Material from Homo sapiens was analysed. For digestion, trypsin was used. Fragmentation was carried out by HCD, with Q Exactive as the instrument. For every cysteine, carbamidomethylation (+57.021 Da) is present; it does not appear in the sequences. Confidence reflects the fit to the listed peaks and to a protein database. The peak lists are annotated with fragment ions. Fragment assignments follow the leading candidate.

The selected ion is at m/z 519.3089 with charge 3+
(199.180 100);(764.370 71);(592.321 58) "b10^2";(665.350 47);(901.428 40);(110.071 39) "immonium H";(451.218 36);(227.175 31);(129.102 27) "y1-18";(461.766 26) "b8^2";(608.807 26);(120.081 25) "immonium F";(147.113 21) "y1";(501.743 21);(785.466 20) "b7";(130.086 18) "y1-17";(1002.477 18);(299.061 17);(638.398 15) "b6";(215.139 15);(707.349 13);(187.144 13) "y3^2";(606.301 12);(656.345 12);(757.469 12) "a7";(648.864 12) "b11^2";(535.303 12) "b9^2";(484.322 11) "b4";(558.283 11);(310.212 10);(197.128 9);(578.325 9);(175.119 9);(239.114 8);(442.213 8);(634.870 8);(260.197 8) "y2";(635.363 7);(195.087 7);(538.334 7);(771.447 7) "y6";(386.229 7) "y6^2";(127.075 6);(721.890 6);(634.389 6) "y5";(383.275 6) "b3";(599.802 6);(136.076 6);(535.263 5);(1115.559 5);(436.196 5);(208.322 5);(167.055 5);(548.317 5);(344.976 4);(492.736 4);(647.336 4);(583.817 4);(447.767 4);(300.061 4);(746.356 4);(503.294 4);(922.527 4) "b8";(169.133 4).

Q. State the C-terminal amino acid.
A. The residue is lysine (K).

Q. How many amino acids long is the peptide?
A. The peptide is 13 residues long.

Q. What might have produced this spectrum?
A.
  RLLTPGFHFNILK | 99%

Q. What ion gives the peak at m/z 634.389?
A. m/z 634.389 = y5; the last 5 residues (FNILK), charge 1+.

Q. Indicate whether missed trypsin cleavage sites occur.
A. Missed cleavages: 1; C-terminal to R1.

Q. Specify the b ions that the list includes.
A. b3, b4, b6, b7, b8, b9, b10 and b11.